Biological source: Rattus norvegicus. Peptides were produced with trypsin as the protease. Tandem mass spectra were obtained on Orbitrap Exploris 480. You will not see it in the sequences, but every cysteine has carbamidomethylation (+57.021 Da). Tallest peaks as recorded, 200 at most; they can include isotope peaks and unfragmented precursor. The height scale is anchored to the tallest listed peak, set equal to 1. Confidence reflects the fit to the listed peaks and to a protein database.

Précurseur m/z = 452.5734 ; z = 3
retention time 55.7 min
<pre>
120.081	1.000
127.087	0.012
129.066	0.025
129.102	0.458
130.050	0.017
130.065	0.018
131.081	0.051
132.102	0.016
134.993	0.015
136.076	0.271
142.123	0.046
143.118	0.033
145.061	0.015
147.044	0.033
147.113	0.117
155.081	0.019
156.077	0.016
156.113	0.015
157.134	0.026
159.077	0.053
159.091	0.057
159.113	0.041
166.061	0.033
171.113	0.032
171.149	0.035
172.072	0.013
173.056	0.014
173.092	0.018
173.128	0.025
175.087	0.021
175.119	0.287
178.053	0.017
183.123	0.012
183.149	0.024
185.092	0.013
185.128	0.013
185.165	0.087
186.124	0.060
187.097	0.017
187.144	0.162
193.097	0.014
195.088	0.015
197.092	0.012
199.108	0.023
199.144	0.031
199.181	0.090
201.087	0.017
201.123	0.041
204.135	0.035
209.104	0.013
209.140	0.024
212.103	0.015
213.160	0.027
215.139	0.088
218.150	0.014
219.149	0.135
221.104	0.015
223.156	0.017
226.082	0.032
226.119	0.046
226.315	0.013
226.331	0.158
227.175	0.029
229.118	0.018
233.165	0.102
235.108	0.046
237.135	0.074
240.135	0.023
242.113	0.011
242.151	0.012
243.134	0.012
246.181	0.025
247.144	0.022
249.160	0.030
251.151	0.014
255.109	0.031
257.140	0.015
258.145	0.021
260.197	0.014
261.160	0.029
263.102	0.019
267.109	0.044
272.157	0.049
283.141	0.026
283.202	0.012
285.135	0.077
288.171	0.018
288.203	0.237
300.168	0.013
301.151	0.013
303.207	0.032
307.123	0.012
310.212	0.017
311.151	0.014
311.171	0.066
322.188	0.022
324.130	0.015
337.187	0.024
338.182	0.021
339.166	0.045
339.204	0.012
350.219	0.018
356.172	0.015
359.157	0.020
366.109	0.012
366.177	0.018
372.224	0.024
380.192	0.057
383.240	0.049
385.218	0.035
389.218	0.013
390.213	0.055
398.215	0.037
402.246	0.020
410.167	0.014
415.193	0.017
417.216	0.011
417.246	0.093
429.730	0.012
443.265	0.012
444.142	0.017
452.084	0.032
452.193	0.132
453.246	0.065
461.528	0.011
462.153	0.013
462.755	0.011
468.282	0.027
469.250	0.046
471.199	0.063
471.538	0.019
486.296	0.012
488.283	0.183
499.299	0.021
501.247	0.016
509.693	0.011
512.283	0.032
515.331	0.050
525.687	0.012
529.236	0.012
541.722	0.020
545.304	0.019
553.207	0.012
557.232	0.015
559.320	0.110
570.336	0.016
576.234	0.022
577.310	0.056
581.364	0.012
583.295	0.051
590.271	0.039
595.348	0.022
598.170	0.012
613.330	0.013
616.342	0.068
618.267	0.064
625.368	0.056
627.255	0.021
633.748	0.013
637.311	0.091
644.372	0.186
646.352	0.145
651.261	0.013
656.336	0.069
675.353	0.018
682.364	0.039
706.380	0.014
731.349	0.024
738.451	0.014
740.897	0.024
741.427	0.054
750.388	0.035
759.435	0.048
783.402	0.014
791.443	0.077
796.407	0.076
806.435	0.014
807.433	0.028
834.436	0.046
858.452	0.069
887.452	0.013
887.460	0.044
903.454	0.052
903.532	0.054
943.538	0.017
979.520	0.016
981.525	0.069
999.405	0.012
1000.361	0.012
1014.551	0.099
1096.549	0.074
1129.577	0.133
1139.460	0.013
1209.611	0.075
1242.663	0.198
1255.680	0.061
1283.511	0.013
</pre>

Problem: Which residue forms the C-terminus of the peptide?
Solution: That is lysine (K).

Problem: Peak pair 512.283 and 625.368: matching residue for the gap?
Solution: Spacing 113.085 -> leucine or isoleucine (L/I), residue mass 113.084.

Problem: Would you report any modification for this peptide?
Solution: No modification to report.

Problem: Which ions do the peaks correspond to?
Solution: 147.113 (y1 +K) | 246.181 (y2 +V) | 383.240 (y3 +H) | 512.283 (y4 +E) | 625.368 (y5 +L) | 738.451 (y6 +L) | 443.265 (y7²⁺ +F) | 285.135 (b2 +FH) | 356.172 (b3 +A) | 471.199 (b4 +D) | 618.267 (b5 +F) | 731.349 (b6 +L) | 366.177 (b6²⁺) | 1209.611 (b10) | 129.102 (y1-H2O) | 257.140 (a2) | 590.271 (a5) | 324.130 (int(HAD)) | 380.192 (int(LEH)) | 120.081 (imm(F))

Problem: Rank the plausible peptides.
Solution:
1. FHADFLLEHVK (very strong)

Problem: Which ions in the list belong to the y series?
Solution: y1, y2, y3, y4, y5, y6 and y7.

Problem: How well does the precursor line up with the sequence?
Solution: The computed m/z is 452.5751; the error is therefore -3.7 ppm.

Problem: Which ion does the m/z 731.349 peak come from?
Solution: The m/z 731.349 peak is b6, meaning the first 6 residues (FHADFL), charge 1+.